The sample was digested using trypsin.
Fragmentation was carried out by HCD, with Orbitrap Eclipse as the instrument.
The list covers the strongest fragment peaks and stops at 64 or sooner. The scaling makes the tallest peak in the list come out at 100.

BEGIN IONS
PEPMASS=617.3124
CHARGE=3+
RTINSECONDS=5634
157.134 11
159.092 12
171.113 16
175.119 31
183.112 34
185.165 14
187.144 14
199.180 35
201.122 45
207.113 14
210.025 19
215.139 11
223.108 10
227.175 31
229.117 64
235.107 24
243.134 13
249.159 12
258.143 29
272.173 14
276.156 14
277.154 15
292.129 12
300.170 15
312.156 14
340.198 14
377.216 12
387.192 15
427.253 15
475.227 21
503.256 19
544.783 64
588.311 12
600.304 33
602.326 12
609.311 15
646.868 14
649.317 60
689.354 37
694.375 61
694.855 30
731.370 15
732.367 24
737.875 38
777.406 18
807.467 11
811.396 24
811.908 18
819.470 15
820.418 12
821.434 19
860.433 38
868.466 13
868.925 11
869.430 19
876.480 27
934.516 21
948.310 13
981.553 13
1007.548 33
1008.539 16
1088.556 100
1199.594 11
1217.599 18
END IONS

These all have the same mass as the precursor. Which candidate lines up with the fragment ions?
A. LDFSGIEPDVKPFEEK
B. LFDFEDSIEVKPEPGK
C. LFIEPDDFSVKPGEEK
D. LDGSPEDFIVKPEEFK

Answer: A

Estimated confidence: confident, 99%
Peak annotations: 201.122 = a2 | 229.117 = b2 | 258.143 = y2-18 | 276.156 = y2 | 292.129 = internal-FSG | 312.156 = internal-PDV | 387.192 = y3-18 | 544.783 = y9^2+ | 600.304 = y10-18^2+ | 609.311 = y10^2+ | 649.317 = y5 | 737.875 = y13^2+ | 777.406 = y6 | 811.396 = y14^2+ | 868.925 = y15^2+ | 869.430 = y15^2+ M+1 | 876.480 = y7 | 1088.556 = y9 | 1199.594 = y10-18 | 1217.599 = y10